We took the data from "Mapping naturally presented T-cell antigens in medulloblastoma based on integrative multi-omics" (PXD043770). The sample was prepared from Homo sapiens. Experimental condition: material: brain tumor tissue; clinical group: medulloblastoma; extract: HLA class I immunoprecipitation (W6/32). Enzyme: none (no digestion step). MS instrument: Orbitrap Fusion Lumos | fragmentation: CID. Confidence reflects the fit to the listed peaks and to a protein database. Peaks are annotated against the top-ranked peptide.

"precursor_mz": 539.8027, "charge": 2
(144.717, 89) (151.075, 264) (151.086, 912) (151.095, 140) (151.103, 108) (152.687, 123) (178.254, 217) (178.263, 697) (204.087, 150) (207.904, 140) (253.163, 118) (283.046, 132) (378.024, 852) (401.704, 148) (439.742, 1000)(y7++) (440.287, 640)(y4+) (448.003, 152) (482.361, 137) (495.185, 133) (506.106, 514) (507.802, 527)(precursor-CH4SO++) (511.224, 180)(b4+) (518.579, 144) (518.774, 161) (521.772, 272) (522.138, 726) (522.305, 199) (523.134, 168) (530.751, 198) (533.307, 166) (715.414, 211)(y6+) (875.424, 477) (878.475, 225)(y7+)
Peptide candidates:
  SLYM[+15.9949]KPPVK - probable
Modified residues: oxidation on M4
Calculated monoisotopic mass: 1077.5893 Da
Bond coverage: 4 of 8
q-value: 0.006
Order taken from the database: S1-L2, P6-K9